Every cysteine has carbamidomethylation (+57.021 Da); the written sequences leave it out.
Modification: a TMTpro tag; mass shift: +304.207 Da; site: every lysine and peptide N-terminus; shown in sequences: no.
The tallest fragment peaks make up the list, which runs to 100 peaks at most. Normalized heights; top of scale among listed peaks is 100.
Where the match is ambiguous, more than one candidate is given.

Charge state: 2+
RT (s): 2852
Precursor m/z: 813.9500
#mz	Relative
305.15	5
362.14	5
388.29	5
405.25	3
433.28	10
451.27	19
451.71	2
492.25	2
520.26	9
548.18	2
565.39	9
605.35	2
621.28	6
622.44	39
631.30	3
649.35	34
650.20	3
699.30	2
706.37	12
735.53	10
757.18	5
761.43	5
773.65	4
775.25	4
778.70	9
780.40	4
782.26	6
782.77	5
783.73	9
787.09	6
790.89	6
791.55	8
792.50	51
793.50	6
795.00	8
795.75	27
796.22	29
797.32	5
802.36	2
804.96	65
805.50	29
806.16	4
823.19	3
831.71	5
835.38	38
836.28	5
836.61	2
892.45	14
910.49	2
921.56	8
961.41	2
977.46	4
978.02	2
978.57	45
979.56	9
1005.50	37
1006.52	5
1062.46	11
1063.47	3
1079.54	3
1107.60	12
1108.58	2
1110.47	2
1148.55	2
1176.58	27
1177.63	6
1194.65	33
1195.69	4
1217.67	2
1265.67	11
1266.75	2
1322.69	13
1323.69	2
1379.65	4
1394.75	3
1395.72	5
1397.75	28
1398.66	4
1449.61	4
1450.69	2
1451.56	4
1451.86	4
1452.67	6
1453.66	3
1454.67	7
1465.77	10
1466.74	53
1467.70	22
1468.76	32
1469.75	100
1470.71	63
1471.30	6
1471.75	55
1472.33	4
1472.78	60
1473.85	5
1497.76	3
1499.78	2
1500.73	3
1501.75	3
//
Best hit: GASEGEGLGNK, 99%
Error: -1.0 ppm
Matched intensity: 43%
Cleavages seen: 10 of 10
Precursor neutral mass: 1625.885 Da
Order not fixed by the main ion series: none
Peaks accounted for:
362.14	b1
405.25	a2
433.28	b2
451.27	y1
492.25	a3
520.26	b3
565.39	y2
605.35	y3-NH3
621.28	a4
622.44	y3
631.30	b4-H2O
649.35	b4
650.20	b4 M+1
706.37	b5
735.53	y4
792.50	y5
793.50	y5 M+1
804.96	prec-H2O^2+
835.38	b6
836.28	b6 M+1
892.45	b7
921.56	y6
978.57	y7
979.56	y7 M+1
1005.50	b8
1006.52	b8 M+1
1062.46	b9
1063.47	b9 M+1
1107.60	y8
1108.58	y8 M+1
1176.58	b10
1194.65	y9
1195.69	y9 M+1
1265.67	y10
1266.75	y10 M+1

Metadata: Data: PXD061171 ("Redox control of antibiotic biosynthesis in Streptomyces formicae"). The specimen is from Streptomyces formicae. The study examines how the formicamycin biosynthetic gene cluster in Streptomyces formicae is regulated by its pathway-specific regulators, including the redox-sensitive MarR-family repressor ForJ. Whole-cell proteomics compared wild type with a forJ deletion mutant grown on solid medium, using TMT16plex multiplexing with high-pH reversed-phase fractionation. Recorded for this sample: material: whole-cell biomass; medium: SFM agar; time: 5 days growth. The digest was prepared with trypsin. The peptide ions were fragmented by CID; the mass spectrometer was Orbitrap Eclipse. Low-resolution MS/MS; allow 0.5 m/z on fragment masses.